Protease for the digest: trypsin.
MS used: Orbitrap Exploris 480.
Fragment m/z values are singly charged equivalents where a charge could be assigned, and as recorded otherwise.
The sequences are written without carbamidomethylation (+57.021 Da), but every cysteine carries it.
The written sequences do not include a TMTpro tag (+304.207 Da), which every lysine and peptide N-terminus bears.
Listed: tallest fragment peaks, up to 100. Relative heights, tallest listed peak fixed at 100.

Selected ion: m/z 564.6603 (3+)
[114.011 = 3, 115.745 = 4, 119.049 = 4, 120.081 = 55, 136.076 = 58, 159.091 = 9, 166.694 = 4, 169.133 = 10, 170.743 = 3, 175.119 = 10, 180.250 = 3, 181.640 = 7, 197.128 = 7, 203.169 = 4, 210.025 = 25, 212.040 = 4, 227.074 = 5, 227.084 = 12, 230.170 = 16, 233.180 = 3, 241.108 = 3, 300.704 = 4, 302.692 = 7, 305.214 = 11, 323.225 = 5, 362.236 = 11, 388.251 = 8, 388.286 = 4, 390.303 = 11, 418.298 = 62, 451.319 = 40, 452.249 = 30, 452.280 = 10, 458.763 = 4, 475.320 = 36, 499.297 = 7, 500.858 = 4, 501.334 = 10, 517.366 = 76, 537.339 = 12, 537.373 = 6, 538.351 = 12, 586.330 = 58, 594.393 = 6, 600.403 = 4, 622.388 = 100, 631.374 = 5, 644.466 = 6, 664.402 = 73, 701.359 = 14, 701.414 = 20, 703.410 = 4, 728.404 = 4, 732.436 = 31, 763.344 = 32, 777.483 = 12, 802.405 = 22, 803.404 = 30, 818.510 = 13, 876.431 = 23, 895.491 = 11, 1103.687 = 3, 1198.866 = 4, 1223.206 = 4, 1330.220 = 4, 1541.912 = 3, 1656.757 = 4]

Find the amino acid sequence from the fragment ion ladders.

For precursor m/z 564.6603 and charge 3+: neutral mass 1690.959 Da.

From a start of water plus a proton (19.018), the y ions read from the C-terminal end:
y1 175.119: +156.101 = R
y ion 499.297: +324.178 = residues not identified by this step
y ion 586.330: +87.033 = S
y ion 701.359: +115.029 = D
y ion 802.405: +101.046 = T
Going from the last y ion to the whole peptide (MH+): 889.56 = residues not identified by this step

With a proton (1.007) as the starting point, the b ladder from the N-terminus reads:
b1 418.298: +417.291 = L/I with the terminal +304.21
b2 517.366: +99.068 = V
b3 664.402: +147.036 = M(+15.99)
b4 777.483: +113.081 = L/I

Between the cleavages of b 777.483 and y 802.405, by the precursor mass: 113.09 = L/I

So far the sequence reads LVM(+15.99)LLTDS{324.178}R, with masses in place of the unread parts. L is written for L/I.

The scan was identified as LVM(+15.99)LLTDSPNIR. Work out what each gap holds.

324.178: PNI, 324.180 by calculation
The whole peptide comes to 1690.961 Da, against 1690.959 measured.

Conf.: high
Peaks accounted for: y1 175.119, y4 499.297, y5 586.330, y6 701.359, y7 802.405, b1 418.298, b2 517.366, b3 664.402, b4 777.483, b3-CH4SO 600.403, a1 390.303, tag ion 305.214